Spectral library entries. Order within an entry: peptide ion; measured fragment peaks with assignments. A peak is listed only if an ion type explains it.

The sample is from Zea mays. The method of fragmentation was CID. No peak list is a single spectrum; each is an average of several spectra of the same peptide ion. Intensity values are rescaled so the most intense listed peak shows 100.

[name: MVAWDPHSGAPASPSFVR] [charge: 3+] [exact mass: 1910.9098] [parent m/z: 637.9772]
"m/z (Th)","Height","Ion"
"257.158","6","y2-NH3+"
"302.144","5","b3+"
"430.735","5","y8++"
"603.247","9","b5+"
"606.802","12","y12++"
"646.818","5","y13-NH3++"
"647.320","6","y13-NH3++ M+1"
"655.330","40","y13++"
"692.366","8","y6+"
"712.839","7","y14++"
"805.861","16","y15++"
"841.398","100","y16++"
"860.439","23","y8+"
"890.935","18","y17++"
"891.432","31","y17++ M+1"
"988.506","5","y10+"
"1075.545","6","y11+"
//
Estimated probability: 0.99

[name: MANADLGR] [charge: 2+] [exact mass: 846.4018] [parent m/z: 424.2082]
"m/z (Th)","Height","Ion"
"232.138","4","y2+"
"257.120","2","ANA internal"
"301.106","5","NAD internal"
"317.124","5","b3+"
"345.218","41","y3+"
"372.147","3","ANAD internal"
"443.214","3","y4-NH3+"
"460.243","31","y4+"
"531.278","52","y5+"
"627.311","1","y6-H2O+"
"628.294","26","y6-NH3+"
"645.321","100","y6+"
"699.330","23","y7-NH3+"
"716.356","97","y7+"
//
Estimated probability: 0.99

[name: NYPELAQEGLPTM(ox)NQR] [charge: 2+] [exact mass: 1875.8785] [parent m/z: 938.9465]
"m/z (Th)","Height","Ion"
"227.097","4","PE internal"
"340.176","8","PEL internal"
"375.161","4","b3+"
"411.216","7","PELA internal"
"504.203","11","b4+"
"539.278","8","PELAQ internal"
"564.249","6","y4+"
"600.259","6","b5-NH3+"
"617.287","14","b5+"
"618.282","4","b5+ M+1"
"660.323","4","a6+"
"668.317","10","PELAQE internal"
"671.291","6","b6-NH3+"
"688.320","20","b6+"
"698.351","4","y6-CH4SO+"
"762.344","100","y6+"
"791.376","4","y14-H2O++"
"791.876","9","y14-NH3++"
"799.348","5","b7-NH3+"
"800.383","94","y14++"
"816.377","8","b7+"
"868.455","5","y8-CH4SO+"
"881.915","4","y15++"
"882.414","6","y15++ M+1"
"882.918","7","y15++ M+2"
"906.939","8","prec-CH4SO++"
"928.389","6","b8-NH3+"
"929.934","10","prec-H2O++"
"932.453","27","y8+"
"945.420","14","b8+"
"985.410","4","b9-NH3+"
"1002.440","6","b9+"
"1061.490","19","y9+"
"1087.525","4","a10+"
"1098.489","4","b10-NH3+"
"1115.523","24","b10+"
"1189.541","20","y10+"
"1260.591","15","y11+"
//
Estimated probability: 0.99